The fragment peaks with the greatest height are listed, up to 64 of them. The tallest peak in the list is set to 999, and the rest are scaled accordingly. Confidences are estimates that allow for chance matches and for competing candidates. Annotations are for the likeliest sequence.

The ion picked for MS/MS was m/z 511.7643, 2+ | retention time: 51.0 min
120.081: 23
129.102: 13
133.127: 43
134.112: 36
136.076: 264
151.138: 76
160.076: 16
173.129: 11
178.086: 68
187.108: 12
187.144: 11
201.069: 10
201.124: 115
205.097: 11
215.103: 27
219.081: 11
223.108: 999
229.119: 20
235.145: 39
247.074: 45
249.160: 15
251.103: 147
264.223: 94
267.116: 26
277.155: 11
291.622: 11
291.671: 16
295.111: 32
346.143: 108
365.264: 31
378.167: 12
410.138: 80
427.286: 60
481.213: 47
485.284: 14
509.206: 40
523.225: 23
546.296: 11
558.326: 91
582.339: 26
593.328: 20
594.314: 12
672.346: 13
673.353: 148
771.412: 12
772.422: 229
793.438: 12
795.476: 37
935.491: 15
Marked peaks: 133.127 (y1-H2O), 134.112 (y1-NH3), 136.076 (Imm-Y), 151.138 (y1), 187.108 (int. VD-CO), 215.103 (int. VD), 219.081 (int. DM-CO), 223.108 (a2), 247.074 (int. DM), 249.160 (int. YL-CO), 251.103 (b2), 264.223 (y2), 267.116 (int. MY-CO), 277.155 (int. YL), 295.111 (int. MY), 346.143 (int. VDM), 378.167 (int. YVD), 410.138 (int. DMY), 427.286 (y3), 509.206 (int. YVDM), 523.225 (int. DMYL), 558.326 (y4), 673.353 (y5), 772.422 (y6), 935.491 (y7)
Interpretation: SYVDMYLK(+4.03)
Probability correct: 99%
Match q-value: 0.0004

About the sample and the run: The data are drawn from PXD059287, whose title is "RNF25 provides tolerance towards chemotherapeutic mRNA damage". The sample under study is from Homo sapiens. The study asks how cells tolerate RNA damage caused by the chemotherapeutic nucleoside analogue azacytidine, and identifies RNF25 as a resistance factor and GCN1/GCN2 as mediators of the integrated stress response. Triple-SILAC-labelled HAP1 cells of different genotypes (control AAVS, RNF25, GCN1 or GCN2 knockout) were treated with cytidine or azacytidine for 4 hours. Labels were pooled, and ubiquitylome (diGly) and phosphoproteome enrichments were analysed. Sample details: strain: HAP1; material: cells; dose: 5 µM; time: 4 hours; extract: diGly (ubiquitin remnant) peptide enrichment. Protease for the digest: trypsin. Precursors were fragmented using HCD; instrument: Q Exactive Plus.